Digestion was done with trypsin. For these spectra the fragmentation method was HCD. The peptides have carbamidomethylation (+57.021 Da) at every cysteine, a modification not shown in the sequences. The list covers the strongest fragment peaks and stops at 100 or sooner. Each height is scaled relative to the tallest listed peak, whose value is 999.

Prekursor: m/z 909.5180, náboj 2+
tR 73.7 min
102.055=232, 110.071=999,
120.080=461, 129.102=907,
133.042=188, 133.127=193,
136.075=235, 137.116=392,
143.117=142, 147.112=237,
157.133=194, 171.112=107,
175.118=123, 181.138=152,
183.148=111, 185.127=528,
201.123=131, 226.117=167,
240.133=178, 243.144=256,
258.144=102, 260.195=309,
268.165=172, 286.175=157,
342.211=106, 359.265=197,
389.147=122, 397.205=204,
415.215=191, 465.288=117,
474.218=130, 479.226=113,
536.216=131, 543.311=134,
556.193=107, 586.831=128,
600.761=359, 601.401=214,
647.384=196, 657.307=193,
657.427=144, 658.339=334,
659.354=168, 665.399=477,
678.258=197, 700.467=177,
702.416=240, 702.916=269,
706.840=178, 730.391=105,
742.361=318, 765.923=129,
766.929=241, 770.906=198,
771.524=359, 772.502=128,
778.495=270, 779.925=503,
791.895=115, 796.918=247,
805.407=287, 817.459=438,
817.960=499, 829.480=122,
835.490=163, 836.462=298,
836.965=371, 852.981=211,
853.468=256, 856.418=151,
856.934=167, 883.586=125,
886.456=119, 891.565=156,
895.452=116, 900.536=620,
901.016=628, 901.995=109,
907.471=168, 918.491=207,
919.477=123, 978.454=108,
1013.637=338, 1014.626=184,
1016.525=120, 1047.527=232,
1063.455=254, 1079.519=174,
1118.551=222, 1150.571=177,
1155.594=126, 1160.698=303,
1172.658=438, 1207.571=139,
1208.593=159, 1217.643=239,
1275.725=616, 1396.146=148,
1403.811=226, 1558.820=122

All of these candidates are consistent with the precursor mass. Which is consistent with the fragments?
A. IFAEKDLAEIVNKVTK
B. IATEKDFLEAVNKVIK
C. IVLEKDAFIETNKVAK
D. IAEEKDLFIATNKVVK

Answer: B
b and y ions matched in the spectrum: 4 for A, 28 for B, 3 for C and 5 for D.

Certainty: firm
Assignments: y1-H2O (129.102), prec-NH3++ (901.016), y8 (900.536), y11 (1275.725), b2 (185.127), b14++ (779.925), y14++ iso1 (817.960), Imm-F (120.080), y14++ (817.459), b15++ iso1 (836.965), y9 (1013.637), b6 (658.339), y2 (260.195), y10 (1160.698), b15++ (836.462), b7 (805.407), y12++ iso1 (702.916), int NK (243.144), y13++ (766.929), y12++ (702.416), b11 (1217.643), y1 (147.112), b9 (1047.527), Imm-E (102.055), y12 (1403.811), b10 (1118.551), y5 (601.401), y15++ (852.981), b8 (918.491), b4-H2O (397.205), y3 (359.265), a2 (157.133), b4 (415.215), int EK-H2O (240.133), y6 (700.467), b3-H2O (268.165), b3 (286.175), int AV-CO (143.117), b5 (543.311), int TEKD (474.218), b14 (1558.820), int AV (171.112), int VNK (342.211), b13++ (730.391), int EK (258.144)